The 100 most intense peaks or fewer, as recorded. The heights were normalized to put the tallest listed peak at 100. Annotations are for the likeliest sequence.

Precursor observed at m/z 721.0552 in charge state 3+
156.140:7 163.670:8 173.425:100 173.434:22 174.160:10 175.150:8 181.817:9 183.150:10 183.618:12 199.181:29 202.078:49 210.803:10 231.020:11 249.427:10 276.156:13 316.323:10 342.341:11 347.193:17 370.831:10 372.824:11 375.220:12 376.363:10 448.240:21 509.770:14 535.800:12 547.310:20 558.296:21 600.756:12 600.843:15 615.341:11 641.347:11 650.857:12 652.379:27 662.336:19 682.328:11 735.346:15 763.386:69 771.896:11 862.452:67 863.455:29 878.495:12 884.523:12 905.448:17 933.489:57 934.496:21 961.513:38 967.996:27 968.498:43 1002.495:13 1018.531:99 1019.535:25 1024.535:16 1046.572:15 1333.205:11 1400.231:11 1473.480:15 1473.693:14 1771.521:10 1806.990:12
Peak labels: 199.18 is a2, 276.16 is y2, 347.19 is y3, 375.22 is b7²⁺, 448.24 is y4, 509.77 is b10²⁺, 547.31 is y5, 558.30 is b11²⁺, 641.35 is b13-H2O²⁺, 652.38 is b6, 662.34 is y6, 763.39 is y7, 862.45 is y8, 863.46 is y8 isotope, 933.49 is y9, 934.50 is y9 isotope, 961.51 is b9, 968.00 is y19²⁺, 968.50 is y19²⁺ isotope, 1018.53 is b10, 1019.54 is b10 isotope, 1024.54 is y20²⁺, 1046.57 is y10
Leading candidate: ILDRPGPPDGPLAVTDVTAEK
Confidence: confident, 99%
Next best: none close
Modifications: none
Theoretical neutral mass: 2160.1426 Da
Precursor error: +0.5 ppm
Explained intensity: 57%
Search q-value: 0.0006
Protein: Titin isoform X1 (ttn.2, A0A1S3PNJ9)
Location: 19997-20017
Precursor neutral mass: 2160.144 Da

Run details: Protein cleavage by trypsin. Instrument and fragmentation method: Orbitrap Fusion, HCD.